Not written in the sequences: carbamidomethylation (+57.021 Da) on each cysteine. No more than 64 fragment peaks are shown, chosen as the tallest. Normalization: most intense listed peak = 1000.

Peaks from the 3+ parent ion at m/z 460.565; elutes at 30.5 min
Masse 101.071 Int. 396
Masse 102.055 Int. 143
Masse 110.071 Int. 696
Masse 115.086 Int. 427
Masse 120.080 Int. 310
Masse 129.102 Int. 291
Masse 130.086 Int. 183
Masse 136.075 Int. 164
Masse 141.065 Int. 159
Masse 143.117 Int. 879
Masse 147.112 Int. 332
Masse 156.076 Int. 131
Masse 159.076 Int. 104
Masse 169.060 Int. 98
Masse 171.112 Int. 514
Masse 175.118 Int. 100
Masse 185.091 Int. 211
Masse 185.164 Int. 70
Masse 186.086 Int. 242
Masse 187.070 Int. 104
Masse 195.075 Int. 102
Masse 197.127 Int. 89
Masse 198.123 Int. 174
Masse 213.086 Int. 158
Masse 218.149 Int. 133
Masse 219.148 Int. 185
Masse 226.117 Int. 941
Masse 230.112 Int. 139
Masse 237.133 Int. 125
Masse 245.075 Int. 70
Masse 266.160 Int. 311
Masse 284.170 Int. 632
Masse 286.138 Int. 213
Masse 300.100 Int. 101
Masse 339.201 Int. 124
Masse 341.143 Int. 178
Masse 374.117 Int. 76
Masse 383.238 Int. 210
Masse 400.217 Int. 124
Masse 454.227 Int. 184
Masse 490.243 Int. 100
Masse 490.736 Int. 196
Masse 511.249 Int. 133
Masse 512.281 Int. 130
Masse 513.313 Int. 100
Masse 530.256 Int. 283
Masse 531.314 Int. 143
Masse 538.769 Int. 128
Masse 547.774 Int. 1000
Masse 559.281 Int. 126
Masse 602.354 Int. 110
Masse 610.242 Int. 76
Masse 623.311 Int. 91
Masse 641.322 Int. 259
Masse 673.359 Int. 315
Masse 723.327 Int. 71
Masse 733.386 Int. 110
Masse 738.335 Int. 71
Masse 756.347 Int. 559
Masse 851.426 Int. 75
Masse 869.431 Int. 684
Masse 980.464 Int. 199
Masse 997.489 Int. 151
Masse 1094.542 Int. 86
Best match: VADPQLDEEVHK
Match confidence: very strong, 99%
Alternatives: nothing close
Intensity explained: 74%
Protein's organism: Sparus aurata
Precursor neutral mass: 1378.673 Da
Stretches of unproven order: V1-A2
Peak labels: 547.774 = y9^2, 226.117 = int. PQ, 143.117 = a2, 110.071 = immonium H, 869.431 = y7, 284.170 = y2, 756.347 = y6, 171.112 = b2, 101.071 = immonium Q, 147.112 = y1, 266.160 = y2-18, 129.102 = y1-18, 641.322 = y5, 286.138 = b3, 185.091 = int. DP-28, 383.238 = y3, 980.464 = y8-17, 490.736 = y8-17^2, 454.227 = int. DPQL, 130.086 = y1-17, 341.143 = int. DPQ, 198.123 = int. PQ-28, 213.086 = int. DP, 997.489 = y8, 102.055 = immonium E, 511.249 = b5, 512.281 = y4, 538.769 = y9-18^2, 237.133 = int. VH, 339.201 = int. PQL, 187.070 = int. AD, 159.076 = int. AD-28, 490.243 = y8-18^2, 623.311 = y5-18, 1094.542 = y9, 374.117 = int. DEE, 851.426 = y7-18, 738.335 = y6-18, 245.075 = int. DE

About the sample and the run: The biological material was derived from Sparus aurata. The sample: material: skin mucus; treatment: repeated net-handling. Digestion was done with trypsin. Instrument for these spectra: Q Exactive.